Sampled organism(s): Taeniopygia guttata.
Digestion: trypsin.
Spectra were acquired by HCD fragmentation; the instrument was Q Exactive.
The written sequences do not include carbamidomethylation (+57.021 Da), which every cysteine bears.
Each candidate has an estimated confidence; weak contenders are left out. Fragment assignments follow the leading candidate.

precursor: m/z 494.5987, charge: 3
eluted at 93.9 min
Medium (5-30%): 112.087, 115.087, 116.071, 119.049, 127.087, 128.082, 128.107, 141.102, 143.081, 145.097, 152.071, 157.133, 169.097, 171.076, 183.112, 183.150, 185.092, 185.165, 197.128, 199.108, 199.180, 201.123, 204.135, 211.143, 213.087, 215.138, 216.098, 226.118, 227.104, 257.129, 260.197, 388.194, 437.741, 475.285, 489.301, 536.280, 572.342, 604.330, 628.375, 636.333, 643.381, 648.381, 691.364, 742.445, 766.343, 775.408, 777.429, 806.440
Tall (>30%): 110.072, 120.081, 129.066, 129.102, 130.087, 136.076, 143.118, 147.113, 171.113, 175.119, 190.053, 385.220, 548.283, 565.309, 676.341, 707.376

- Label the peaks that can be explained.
  147.113 y1 +K
260.197 y2 +L
489.301 y4 +QT
636.333 y5 +M[+15.9949]
707.376 y6 +A
806.440 y7 +V
385.220 b3 +RLD
548.283 b4 +Y
676.341 b5 +Q
775.408 b6 +V
129.102 y1-H2O
130.087 y1-NH3
572.342 y5-CH4SO
643.381 y6-CH4SO
742.445 y7-CH4SO
127.087 b2-NH3^2+
112.087 imm R-NH3
136.076 imm Y

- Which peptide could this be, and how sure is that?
  - RLDYQVAM[+15.9949]QTLK - firm, 99%

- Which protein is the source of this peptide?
  ATP synthase subunit b (A0A674HUK9), residues 194 to 205 (other genes whose proteins hold it: 4).

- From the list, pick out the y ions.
  y1, y2, y4, y5, y6 and y7.